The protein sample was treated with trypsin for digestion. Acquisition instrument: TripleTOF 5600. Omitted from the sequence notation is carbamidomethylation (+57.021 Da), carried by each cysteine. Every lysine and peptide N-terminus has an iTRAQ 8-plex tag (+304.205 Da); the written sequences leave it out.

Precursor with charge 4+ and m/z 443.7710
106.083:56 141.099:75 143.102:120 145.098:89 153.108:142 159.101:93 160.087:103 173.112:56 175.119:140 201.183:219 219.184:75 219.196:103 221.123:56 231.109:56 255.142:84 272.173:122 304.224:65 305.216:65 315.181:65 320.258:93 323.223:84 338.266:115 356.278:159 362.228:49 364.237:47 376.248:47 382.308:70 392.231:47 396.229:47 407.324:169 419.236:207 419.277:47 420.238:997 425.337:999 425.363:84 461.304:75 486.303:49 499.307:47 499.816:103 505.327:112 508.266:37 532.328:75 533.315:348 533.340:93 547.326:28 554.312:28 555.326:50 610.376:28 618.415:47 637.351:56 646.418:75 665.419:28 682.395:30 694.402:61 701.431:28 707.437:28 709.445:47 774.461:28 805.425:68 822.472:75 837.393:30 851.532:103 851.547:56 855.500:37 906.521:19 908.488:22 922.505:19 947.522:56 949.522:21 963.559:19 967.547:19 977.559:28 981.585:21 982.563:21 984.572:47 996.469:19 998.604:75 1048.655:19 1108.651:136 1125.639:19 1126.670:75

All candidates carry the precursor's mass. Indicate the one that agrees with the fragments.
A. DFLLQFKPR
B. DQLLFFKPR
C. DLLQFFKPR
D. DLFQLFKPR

C: DLLQFFKPR.

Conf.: 99%
Ions assigned: y1 at 175.12 | y2-NH3 at 255.14 | y2 at 272.17 | b1 at 420.24 | y5 2+ at 499.82 | a2 at 505.33 | b2 at 533.32 | y6-NH3 2+ at 555.33 | a3 at 618.42 | b3 at 646.42 | b4 at 774.46 | y4 at 851.55 | int(QFFK) at 855.50 | y5-NH3 at 981.59 | y5 at 998.60 | y6 at 1126.67